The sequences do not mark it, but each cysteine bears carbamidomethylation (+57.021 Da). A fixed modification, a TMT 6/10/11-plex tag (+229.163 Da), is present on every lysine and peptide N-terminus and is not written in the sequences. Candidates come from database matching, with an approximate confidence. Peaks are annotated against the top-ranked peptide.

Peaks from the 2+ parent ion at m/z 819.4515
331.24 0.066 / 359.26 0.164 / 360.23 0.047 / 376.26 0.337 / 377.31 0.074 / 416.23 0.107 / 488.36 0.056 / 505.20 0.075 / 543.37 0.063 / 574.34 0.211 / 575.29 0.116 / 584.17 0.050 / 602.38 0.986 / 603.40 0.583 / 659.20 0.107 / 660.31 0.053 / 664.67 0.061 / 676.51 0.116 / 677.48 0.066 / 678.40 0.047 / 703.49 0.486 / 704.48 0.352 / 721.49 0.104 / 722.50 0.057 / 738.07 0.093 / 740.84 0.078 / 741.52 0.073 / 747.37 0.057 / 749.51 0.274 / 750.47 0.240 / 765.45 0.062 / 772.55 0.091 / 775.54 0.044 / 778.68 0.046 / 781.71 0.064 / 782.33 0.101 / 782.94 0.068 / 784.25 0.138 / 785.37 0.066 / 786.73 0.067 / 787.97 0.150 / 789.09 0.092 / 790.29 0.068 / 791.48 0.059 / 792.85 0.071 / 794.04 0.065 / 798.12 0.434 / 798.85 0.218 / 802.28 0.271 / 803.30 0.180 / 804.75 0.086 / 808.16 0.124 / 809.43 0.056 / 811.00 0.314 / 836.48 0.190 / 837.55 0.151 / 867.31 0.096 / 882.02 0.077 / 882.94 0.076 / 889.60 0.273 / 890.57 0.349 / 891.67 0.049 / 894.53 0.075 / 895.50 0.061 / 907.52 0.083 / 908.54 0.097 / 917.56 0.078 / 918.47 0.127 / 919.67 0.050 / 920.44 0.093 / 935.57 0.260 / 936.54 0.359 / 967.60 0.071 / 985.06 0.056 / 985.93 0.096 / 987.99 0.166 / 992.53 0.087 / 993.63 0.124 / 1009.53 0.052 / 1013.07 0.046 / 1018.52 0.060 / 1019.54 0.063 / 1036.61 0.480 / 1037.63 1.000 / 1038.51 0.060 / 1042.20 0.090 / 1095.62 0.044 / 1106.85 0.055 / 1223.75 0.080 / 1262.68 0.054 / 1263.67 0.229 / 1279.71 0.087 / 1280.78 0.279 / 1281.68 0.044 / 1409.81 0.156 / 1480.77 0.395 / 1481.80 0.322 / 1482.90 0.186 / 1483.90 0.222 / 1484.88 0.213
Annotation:
y1 376.26
y4 703.49
y6 889.60
y7 1036.61
y9 1279.71
b1 359.26
b2 416.23
b4 749.51
b5 836.48
b6 935.57
y2-NH3 488.36
b6-H2O 917.56
a1 331.24
a3 574.34
a4 721.49
a6 907.52
b3 or y3 602.38
b1 iso1 360.23
y1 iso1 377.31
Call: EGWFSVTPEK [0.99]
Mods: only the fixed ones
Formula: C71[13C]8H118N14[15N]2O21
Monoisotopic mass: 1636.8867 Da
Explained intensity: 28%
Backbone bonds with an ion: 7 of 9
Protein: Trimethylguanosine synthase (TGS1, Q96RS0)
Residues whose order the peaks leave open: T7-E9

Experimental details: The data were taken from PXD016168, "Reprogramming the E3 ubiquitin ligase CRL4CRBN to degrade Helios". The sample is from Homo sapiens. Proteolysis was carried out with trypsin. Tandem mass spectra were obtained on Orbitrap Fusion Lumos by means of CID fragmentation. Fragment masses are of low resolution, good to about 0.5 m/z.